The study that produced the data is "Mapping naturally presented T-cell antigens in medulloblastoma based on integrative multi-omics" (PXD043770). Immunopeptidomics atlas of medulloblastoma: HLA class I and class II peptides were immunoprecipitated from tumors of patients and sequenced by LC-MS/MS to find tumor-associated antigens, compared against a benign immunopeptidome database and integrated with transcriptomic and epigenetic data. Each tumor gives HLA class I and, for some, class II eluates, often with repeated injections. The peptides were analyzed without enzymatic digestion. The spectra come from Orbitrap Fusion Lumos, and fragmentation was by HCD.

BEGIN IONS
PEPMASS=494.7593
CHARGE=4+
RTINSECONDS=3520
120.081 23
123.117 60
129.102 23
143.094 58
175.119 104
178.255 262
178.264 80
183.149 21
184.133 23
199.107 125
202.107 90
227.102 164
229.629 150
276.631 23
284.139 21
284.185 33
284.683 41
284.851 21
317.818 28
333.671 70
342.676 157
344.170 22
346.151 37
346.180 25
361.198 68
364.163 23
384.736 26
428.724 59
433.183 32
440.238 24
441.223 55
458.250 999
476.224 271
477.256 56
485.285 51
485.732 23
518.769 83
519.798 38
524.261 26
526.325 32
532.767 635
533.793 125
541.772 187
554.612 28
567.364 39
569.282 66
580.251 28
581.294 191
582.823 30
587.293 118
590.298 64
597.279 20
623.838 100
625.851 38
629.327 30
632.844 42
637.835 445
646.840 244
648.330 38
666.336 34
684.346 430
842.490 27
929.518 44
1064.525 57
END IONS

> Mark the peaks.
ion	m/z
y_1 +R	175.119
y_2 +W	361.198
y_3 +P	458.250
y_3²⁺	229.629
y_4 +E	587.293
y_5 +P	684.346
y_5²⁺	342.676
y_10²⁺	625.851
b_2 +EP	227.102
b_3 +H	364.163
b_9²⁺	541.772
b_10²⁺ +P	590.298
b_11²⁺ +L	646.840
y_2-NH3	344.170
y_3-H2O	440.238
y_3-NH3	441.223
y_4-H2O	569.282
y_5-H2O	666.336
y_5-H2O²⁺	333.671
b_3-H2O	346.151
b_4-H2O	433.183
b_5-H2O	580.251
b_8-H2O²⁺	476.224
b_9-H2O	1064.525
b_9-H2O²⁺	532.767
b_10-H2O²⁺	581.294
b_11-H2O²⁺	637.835
a_2	199.107
internal-PW	284.139
internal-QSRL	485.285
internal-PHSFQ	597.279
imm F	120.081

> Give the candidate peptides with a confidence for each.
EPHSFQSRLPLPEPWR
Assignment confidence: secure, 99%

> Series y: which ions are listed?
y1, y2, y3, y4, y5 and y10.

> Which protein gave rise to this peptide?
MYG1 exonuclease (MYG1, Q9HB07), residues 309 to 324.

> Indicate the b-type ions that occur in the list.
b2, b3, b9, b10 and b11.